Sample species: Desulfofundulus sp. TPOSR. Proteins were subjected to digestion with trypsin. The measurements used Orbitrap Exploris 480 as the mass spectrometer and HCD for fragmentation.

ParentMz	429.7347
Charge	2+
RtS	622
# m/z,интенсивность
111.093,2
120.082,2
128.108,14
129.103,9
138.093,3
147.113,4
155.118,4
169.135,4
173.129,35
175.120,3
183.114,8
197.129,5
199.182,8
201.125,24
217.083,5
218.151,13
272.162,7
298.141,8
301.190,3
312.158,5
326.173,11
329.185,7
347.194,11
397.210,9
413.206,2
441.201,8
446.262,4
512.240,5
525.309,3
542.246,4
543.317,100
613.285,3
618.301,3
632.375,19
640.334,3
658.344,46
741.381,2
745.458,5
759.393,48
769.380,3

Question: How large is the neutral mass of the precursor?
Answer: M = (m/z − 1.00728) × 2 = 857.455 Da.

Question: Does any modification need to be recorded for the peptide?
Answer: No, none.

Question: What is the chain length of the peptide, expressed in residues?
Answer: Residue count: 8.

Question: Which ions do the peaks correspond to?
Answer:
m/z 129.103: y1-H2O
m/z 147.113: y1
m/z 169.135: internal PV-CO
m/z 173.129: a2
m/z 183.114: b2-H2O
m/z 197.129: internal PV
m/z 201.125: b2
m/z 217.083: internal TD
m/z 218.151: y2
m/z 272.162: y5++
m/z 298.141: b3-H2O
m/z 312.158: internal DPV
m/z 326.173: internal PVE
m/z 329.185: y3-H2O
m/z 347.194: y3
m/z 397.210: internal PVEA
m/z 413.206: b4
m/z 441.201: internal DPVE
m/z 446.262: y4
m/z 525.309: y5-H2O
m/z 543.317: y5
m/z 640.334: y6-H2O
m/z 658.344: y6
m/z 741.381: y7-H2O
m/z 759.393: y7

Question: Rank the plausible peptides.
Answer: VTDPVEAK (0.99)

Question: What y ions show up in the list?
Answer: y1, y2, y3, y4, y5, y6 and y7.